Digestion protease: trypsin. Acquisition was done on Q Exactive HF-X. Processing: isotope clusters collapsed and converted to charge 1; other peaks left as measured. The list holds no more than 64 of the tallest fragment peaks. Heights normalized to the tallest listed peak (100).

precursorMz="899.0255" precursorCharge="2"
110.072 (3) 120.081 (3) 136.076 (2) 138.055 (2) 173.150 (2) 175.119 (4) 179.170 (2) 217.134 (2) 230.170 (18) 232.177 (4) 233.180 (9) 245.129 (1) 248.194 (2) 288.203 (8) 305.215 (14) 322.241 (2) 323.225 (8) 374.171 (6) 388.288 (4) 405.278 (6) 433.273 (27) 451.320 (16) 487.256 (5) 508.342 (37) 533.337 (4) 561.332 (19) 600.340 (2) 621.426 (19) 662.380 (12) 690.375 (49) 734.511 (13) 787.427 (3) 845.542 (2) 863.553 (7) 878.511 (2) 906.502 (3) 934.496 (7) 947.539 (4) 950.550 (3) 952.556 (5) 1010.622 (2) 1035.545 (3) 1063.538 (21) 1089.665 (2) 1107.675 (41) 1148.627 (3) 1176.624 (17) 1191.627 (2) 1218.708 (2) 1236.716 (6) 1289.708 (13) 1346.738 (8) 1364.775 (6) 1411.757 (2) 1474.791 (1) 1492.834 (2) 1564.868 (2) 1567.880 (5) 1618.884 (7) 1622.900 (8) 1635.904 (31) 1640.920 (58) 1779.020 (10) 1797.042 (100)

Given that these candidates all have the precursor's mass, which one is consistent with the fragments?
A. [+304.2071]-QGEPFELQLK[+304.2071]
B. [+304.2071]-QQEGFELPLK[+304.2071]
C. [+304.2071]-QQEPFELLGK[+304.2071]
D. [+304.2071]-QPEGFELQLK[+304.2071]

Candidate C: [+304.2071]-QQEPFELLGK[+304.2071].

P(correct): 0.99
Explained peaks: 120.081: immonium F; 217.134: int. PF-CO; 245.129: int. PF; 305.215: tag ion; 374.171: int. EPF; 405.278: a1; 433.273: b1; 451.320: y1; 487.256: int. PFEL; 508.342: y2; 533.337: a2; 561.332: b2; 600.340: int. PFELL; 621.426: y3; 662.380: a3; 690.375: b3; 734.511: y4; 787.427: b4; 845.542: y5-H2O; 863.553: y5; 906.502: a5; 934.496: b5; 1010.622: y6; 1035.545: a6; 1063.538: b6; 1089.665: y7-H2O; 1107.675: y7; 1148.627: a7; 1176.624: b7; 1218.708: y8-H2O; 1236.716: y8; 1289.708: b8; 1346.738: b9; 1364.775: y9; 1797.042: precursor